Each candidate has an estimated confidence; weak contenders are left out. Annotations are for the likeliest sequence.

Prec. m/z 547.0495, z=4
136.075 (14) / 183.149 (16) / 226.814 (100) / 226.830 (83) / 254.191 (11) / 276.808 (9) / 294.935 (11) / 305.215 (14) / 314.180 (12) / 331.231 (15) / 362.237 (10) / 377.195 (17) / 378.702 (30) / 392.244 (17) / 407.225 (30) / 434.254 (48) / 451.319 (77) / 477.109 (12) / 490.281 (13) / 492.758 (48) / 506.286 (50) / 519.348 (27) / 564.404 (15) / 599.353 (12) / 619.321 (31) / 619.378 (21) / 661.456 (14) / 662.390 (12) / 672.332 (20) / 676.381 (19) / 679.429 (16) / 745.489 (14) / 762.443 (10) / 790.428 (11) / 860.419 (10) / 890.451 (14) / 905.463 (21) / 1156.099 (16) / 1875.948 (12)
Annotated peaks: y1 451.319; y2 564.404; y3 661.456; y3++ 331.231; b1 362.237; b3++ 314.180; b4++ 378.702; b6++ 492.758; b9-H2O++ 672.332; a3 599.353; imm Y 136.075; tag ion 305.215
Likeliest peptide: [+304.2071]-GQHEIDFETYPIK[+304.2071] [firm, 99%]
Chemical formula: C88[13C]14H155N19[15N]4O29; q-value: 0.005; Neutral mass: 2184.169 Da; Residues whose order the peaks leave open: Q2-H3, I5-D6, F7-Y10
Probable second peptide in the scan: [+304.2071]-SNLNDGIELMAR/3 at m/z 546.29, with y3 377.195; y4 490.281; b2 506.286; y5 619.321; b6 905.463

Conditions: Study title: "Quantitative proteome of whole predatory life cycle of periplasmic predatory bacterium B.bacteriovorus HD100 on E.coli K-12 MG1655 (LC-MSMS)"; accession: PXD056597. Species: Bdellovibrio bacteriovorus HD100. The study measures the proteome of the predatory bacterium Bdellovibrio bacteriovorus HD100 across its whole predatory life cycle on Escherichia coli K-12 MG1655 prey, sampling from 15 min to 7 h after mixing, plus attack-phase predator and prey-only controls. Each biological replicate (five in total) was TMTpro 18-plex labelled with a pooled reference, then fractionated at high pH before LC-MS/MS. The sample: strain: HD100 and K-12 MG1655; material: cell pellet; genotype: wild type; medium: Ca/HEPES buffer. The proteins were cleaved with trypsin. Analysis was carried out on Orbitrap Fusion Lumos.